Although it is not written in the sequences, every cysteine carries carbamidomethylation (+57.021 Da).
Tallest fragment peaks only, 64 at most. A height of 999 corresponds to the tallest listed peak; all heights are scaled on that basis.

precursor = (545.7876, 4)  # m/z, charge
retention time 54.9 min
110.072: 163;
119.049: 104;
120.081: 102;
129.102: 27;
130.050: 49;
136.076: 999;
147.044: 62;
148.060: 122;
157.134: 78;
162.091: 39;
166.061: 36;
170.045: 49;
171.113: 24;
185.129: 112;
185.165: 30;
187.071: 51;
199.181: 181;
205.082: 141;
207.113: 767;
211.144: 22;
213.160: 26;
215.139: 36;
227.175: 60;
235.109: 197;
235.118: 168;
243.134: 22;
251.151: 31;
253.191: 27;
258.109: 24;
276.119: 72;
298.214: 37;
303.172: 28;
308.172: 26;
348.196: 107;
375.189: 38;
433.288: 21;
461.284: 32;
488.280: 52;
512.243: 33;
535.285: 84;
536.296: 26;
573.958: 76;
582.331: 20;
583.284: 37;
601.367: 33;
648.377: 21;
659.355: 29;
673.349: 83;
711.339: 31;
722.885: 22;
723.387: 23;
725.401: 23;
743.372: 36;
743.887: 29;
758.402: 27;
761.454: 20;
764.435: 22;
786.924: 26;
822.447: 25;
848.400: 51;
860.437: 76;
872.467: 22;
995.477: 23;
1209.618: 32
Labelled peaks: 148.060 (y1 +E); 205.082 (y2 +G); 276.119 (y3 +A); 375.189 (y4 +V); 512.243 (y5 +H); 583.284 (y6 +A); 711.339 (y7 +Q); 848.400 (y8 +H); 995.477 (y9 +F); 1209.618 (y11 +TL); 743.372 (y13 2+ +LY); 860.437 (y15 2+ +PH); 573.958 (y15 3+); 235.109 (b2 +YA); 348.196 (b3 +L); 461.284 (b4 +L); 659.355 (b17 3+); 130.050 (y1-H2O); 187.071 (y2-H2O); 258.109 (y3-H2O); 207.113 (a2); 157.134 (internal-AL-CO); 171.113 (internal-VA); 185.129 (internal-AL); 199.181 (internal-LL-CO); 211.144 (internal-LP); 215.139 (internal-TL); 227.175 (internal-LL); 235.118 (internal-PH); 251.151 (internal-HL); 298.214 (internal-ALL); 308.172 (internal-AHV); 725.401 (internal-PHLYTL); 110.072 (immonium H); 120.081 (immonium F); 136.076 (immonium Y)
First choice: YALLPHLYTLFHQAHVAGE (confidence 99%)
Error: -0.1 ppm
Explained intensity: 80%
From protein: Lysosomal alpha-glucosidase (GAA, P10253)
Protein positions: 703-721
Protein's organism: Homo sapiens

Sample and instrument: Organism(s): Homo sapiens. The technique used to fragment the peptides was HCD.